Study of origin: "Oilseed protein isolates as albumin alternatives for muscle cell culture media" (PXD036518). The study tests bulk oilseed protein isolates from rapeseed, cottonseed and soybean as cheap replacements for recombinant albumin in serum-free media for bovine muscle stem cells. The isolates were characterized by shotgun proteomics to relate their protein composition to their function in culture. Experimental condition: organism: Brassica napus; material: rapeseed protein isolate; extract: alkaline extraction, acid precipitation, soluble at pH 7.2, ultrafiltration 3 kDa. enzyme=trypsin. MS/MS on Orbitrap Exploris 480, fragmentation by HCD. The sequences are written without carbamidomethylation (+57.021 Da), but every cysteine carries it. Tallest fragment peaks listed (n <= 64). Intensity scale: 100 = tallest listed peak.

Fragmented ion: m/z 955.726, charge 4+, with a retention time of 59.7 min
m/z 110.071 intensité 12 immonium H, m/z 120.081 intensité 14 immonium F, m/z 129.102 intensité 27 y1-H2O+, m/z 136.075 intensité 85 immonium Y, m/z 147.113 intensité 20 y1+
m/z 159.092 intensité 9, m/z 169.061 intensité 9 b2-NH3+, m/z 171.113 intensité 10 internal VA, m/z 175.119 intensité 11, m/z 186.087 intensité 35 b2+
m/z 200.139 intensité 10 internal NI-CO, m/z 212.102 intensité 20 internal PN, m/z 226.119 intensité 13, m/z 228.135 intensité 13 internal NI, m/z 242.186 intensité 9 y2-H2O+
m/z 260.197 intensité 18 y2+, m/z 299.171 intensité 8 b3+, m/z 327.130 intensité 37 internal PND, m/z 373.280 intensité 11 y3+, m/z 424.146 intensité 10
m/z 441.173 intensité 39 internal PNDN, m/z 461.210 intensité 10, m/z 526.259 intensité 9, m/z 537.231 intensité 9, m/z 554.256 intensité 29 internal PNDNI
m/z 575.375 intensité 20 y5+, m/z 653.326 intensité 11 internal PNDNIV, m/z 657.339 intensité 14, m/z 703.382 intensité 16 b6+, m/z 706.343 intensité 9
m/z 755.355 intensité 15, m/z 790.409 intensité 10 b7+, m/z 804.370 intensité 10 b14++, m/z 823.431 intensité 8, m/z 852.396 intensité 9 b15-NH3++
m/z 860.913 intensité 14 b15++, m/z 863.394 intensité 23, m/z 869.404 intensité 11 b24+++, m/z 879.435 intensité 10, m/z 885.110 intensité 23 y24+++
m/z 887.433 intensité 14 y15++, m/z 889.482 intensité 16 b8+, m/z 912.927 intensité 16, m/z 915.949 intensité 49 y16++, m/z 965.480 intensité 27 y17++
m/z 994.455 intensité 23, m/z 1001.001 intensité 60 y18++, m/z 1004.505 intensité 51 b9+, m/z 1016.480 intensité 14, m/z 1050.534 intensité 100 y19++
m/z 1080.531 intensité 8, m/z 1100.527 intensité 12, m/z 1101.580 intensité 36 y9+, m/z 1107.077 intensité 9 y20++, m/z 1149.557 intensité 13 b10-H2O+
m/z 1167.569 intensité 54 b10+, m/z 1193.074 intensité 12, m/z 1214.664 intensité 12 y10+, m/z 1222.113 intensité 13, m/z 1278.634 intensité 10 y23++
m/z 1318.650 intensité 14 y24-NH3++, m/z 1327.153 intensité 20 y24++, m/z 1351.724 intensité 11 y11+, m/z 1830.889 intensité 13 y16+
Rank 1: GQLKEFSVDYPNDNIVAVGGSYDHIFTYDTTLIK, 99%
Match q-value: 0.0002